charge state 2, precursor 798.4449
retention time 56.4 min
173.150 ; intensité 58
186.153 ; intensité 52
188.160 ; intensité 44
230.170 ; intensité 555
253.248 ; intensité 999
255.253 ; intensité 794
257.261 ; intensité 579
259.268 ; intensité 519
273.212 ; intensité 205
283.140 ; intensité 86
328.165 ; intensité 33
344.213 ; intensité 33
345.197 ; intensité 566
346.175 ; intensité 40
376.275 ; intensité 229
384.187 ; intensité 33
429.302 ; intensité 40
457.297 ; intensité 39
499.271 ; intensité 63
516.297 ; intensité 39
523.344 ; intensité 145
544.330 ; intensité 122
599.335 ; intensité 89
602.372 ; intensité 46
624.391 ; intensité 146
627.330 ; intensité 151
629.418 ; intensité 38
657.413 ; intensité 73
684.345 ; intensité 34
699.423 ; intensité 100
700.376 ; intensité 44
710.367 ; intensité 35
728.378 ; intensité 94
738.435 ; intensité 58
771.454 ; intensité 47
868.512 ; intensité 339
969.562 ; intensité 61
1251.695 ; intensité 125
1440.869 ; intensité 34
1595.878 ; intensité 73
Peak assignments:
- 376.28: y1 +K(tmt)
- 523.34: y2 +F
- 624.39: y3 +T
- 771.45: y4 +F
- 868.51: y5 +P
- 969.56: y6 +T
- 1251.70: y9 +PGQ
- 345.20: b1 +(tmt)-D
- 499.27: b3 +PG
- 627.33: b4 +Q
- 728.38: b5 +T
- 710.37: b5-18
- 599.34: a4
- 1595.88: p
- 283.14: internal-PGQ
- 328.17: internal-TPF-18
- 346.18: internal-TPF
- 384.19: internal-PGQT
- 230.17: cleaved tag
Proposed peptides:
#1 (tmt)-DPGQTPFTFK(tmt)	99%
PTMs: a TMT 6/10/11-plex tag on the N-terminus and a TMT 6/10/11-plex tag on K10
Formula: C69[13C]8H116N14[15N]2O20
Precursor mass error: -0.5 ppm
Matched intensity: 42%
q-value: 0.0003
Neutral mass: 1594.875 Da

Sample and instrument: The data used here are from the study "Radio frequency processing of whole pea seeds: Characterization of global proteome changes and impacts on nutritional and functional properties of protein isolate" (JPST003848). Source species: Lathyrus oleraceus subsp. oleraceus. Experimental condition: material: seed protein isolate. Digestion was done with trypsin. Spectra were acquired on Q Exactive.